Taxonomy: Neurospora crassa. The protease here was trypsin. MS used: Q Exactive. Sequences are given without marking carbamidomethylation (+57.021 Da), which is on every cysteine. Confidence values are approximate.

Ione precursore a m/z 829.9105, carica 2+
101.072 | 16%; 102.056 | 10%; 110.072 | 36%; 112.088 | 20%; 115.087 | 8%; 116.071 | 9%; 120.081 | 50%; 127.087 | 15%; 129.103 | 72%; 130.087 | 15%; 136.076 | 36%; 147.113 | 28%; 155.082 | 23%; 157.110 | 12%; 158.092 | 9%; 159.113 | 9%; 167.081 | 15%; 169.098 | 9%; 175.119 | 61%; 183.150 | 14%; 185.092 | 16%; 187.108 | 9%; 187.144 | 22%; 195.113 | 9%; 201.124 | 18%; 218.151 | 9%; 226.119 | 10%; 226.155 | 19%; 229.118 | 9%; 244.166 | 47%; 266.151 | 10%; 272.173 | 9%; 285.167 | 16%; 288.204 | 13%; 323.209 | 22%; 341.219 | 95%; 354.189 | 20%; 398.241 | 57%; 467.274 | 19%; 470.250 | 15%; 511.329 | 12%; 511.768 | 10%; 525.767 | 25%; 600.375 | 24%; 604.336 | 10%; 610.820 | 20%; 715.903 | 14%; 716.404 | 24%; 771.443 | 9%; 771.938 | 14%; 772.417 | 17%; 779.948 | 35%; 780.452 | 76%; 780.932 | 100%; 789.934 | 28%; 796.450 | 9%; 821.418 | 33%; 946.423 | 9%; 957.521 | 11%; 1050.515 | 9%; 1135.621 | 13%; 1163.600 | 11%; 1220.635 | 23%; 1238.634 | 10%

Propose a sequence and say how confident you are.
RQS(+79.97)IHGGFGQLGPPK - 99%

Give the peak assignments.
147.113 [y1], 244.166 [y2], 341.219 [y3], 398.241 [y4], 511.329 [y5], 957.521 [y10], 604.336 [y12^2+], 285.167 [b2], 129.103 [y1-H2O], 130.087 [y1-NH3], 226.155 [y2-H2O], 323.209 [y3-H2O], 354.189 [b3-H3PO4], 467.274 [b4-H3PO4], 1050.515 [b10-H3PO4], 525.767 [b10-H3PO4^2+], 1163.600 [b11-H3PO4], 1220.635 [b12-H3PO4], 610.820 [b12-H3PO4^2+], 780.932 [p-H3PO4^2+], 127.087 [int(GP-CO)], 155.082 [int(GP)], 195.113 [int(PP)], 101.072 [immonium Q], 110.072 [immonium H], 112.088 [immonium R-NH3], 120.081 [immonium F]